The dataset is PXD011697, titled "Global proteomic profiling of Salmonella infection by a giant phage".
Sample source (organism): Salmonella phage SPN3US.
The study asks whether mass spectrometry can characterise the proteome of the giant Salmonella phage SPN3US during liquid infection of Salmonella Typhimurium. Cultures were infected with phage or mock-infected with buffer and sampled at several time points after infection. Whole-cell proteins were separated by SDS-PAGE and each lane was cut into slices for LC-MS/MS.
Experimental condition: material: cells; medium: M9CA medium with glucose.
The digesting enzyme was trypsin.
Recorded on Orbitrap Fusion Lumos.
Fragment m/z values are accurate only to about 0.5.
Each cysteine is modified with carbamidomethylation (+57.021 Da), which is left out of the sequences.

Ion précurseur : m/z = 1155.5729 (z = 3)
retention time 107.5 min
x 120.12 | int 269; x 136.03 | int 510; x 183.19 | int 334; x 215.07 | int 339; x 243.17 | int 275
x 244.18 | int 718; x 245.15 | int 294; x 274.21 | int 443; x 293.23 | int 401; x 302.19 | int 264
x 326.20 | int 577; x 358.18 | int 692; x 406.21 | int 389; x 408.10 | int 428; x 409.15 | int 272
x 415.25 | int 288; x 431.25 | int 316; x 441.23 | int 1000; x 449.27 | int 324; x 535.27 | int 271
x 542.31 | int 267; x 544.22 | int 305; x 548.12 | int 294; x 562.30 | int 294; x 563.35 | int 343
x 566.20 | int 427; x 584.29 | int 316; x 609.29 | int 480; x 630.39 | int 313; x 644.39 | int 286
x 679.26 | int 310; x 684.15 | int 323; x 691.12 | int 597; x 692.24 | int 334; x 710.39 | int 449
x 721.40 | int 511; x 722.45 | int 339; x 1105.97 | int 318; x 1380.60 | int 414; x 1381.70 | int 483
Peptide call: GTDYELEYALTPLDDSVTTPVFCGVHLINPK (confidence 90%)
Molecular formula: C156H238N36O51S; Mass error: +3.2 ppm; Bonds covered: 8 of 30; Measured neutral mass: 3463.697 Da; Order taken from the database: G1-D3, Y4-E5, E7-T19, P20-V25, P30-K31
What each peak is:
x 120.12 | int 269 | label imm F; x 136.03 | int 510 | label imm Y; x 183.19 | int 334 | label ?; x 215.07 | int 339 | label ?; x 243.17 | int 275 | label ?
x 244.18 | int 718 | label y2; x 245.15 | int 294 | label ?; x 274.21 | int 443 | label b3; x 293.23 | int 401 | label ?; x 302.19 | int 264 | label ?
x 326.20 | int 577 | label ?; x 358.18 | int 692 | label y3; x 406.21 | int 389 | label ?; x 408.10 | int 428 | label ?; x 409.15 | int 272 | label ?
x 415.25 | int 288 | label ?; x 431.25 | int 316 | label ?; x 441.23 | int 1000 | label ?; x 449.27 | int 324 | label ?; x 535.27 | int 271 | label ?
x 542.31 | int 267 | label ?; x 544.22 | int 305 | label ?; x 548.12 | int 294 | label b5-H2O; x 562.30 | int 294 | label ?; x 563.35 | int 343 | label ?
x 566.20 | int 427 | label b5; x 584.29 | int 316 | label y5; x 609.29 | int 480 | label ?; x 630.39 | int 313 | label ?; x 644.39 | int 286 | label ?
x 679.26 | int 310 | label b6; x 684.15 | int 323 | label ?; x 691.12 | int 597 | label y12++; x 692.24 | int 334 | label ?; x 710.39 | int 449 | label ?
x 721.40 | int 511 | label y6; x 722.45 | int 339 | label ?; x 1105.97 | int 318 | label ?; x 1380.60 | int 414 | label y12; x 1381.70 | int 483 | label ?